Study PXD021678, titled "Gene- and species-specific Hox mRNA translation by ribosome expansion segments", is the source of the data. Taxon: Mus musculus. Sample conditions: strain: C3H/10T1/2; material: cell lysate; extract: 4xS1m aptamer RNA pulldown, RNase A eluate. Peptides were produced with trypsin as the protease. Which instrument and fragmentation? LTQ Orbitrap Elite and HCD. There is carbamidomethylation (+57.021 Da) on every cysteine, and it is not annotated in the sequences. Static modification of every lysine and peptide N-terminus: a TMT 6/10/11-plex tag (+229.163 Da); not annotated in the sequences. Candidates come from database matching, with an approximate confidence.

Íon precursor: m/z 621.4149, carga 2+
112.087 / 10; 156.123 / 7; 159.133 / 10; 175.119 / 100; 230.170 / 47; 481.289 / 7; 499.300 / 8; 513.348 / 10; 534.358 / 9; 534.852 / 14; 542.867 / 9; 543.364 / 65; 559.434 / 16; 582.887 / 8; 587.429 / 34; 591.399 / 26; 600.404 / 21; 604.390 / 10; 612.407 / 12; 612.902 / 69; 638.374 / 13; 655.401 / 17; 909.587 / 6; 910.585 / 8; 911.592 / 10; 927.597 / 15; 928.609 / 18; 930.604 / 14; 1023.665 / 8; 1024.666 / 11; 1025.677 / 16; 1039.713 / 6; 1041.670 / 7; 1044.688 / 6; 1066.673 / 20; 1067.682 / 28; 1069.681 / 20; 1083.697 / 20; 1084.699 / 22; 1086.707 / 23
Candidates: {"KPAGVRR": "85%"}
Modifications: only the fixed ones
Molecular formula: C49[13C]8H102N16[15N]2O12
Calculated mass: 1240.8134 Da
Error: +1.5 ppm
Backbone bonds with an ion: 2 of 6
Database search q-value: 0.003
Protein match: Histone H1.2 (H1-2, P15864)
Residues: 27-33
Protein's organism: Mus musculus
Peak identities:
112.087,immonium R-NH3
175.119,y(1)
230.170,whole tag
481.289,internal PAGVR
534.358,b(6)^2+
559.434,a(1)
587.429,b(1)
612.407,precursor-H2O^2+
612.902,precursor-NH3^2+
638.374,y(6)-NH3
655.401,y(6)